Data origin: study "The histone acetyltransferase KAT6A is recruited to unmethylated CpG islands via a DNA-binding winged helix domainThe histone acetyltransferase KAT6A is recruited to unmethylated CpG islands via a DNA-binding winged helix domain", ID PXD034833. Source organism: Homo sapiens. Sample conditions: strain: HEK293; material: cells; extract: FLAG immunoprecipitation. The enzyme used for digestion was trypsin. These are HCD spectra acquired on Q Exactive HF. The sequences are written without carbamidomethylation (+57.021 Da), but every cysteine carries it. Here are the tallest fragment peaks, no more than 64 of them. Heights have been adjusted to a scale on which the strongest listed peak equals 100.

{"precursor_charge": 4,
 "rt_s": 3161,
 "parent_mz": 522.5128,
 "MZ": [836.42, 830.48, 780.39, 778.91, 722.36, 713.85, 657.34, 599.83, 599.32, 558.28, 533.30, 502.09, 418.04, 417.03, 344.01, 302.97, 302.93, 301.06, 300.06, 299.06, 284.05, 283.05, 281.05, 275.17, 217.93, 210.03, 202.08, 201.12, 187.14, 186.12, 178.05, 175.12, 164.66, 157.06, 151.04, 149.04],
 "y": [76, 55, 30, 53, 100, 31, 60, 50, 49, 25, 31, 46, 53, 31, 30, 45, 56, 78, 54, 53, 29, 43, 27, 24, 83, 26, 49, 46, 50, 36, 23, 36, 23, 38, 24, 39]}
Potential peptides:
- SNTLDIMDGRINHSSSLAR (probable, 90%)
Modified residues: none
Molecular formula: C84H143N29O31S
Calculated monoisotopic mass: 2086.0225 Da
Mass error: -0.2 ppm
Cleavages seen: 7 of 18
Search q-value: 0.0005
Taxon: Homo sapiens
Order not fixed by the main ion series: S1-N2, T3-L4, M7-D8, G9-S14, S15-A18
Marked peaks:
722.36 → y(13)(2+)
836.42 → y(15)(2+)
778.91 → y(14)(2+)
599.83 → y(11)(2+) M+1
599.32 → y(11)(2+)
202.08 → b(2)
175.12 → y(1)
713.85 → y(13)-NH3(2+)
533.30 → y(5)